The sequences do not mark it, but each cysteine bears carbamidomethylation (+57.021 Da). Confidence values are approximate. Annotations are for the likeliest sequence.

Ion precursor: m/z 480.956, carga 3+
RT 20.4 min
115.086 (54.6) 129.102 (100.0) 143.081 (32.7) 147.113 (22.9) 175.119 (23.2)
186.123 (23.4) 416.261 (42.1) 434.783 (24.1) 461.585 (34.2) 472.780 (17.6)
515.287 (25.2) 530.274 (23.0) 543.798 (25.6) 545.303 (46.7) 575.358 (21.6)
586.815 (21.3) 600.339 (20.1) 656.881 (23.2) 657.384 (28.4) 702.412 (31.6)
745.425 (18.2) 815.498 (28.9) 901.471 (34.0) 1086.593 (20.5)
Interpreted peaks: 175.119 = y1 +R; 416.261 = y4 +ALG; 545.303 = y5 +E; 901.471 = y8 +DQL; 515.287 = y9²⁺ +K; 1086.593 = y10 +G; 543.798 = y10²⁺; 600.339 = y11²⁺ +L; 656.881 = y12²⁺ +L; 657.384 = y12²⁺+i
Candidate: KLLGKDQLEALGR
Assignment confidence: 99%
Calculated mass: 1439.8460 Da | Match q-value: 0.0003 | Observed mass: 1439.846 Da

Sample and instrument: Sample details: material: biological traces on historical clothing; extract: SDS-PAGE single band, trypsin digest. Enzymatic digestion was performed using trypsin. Acquisition instrument: Orbitrap Astral.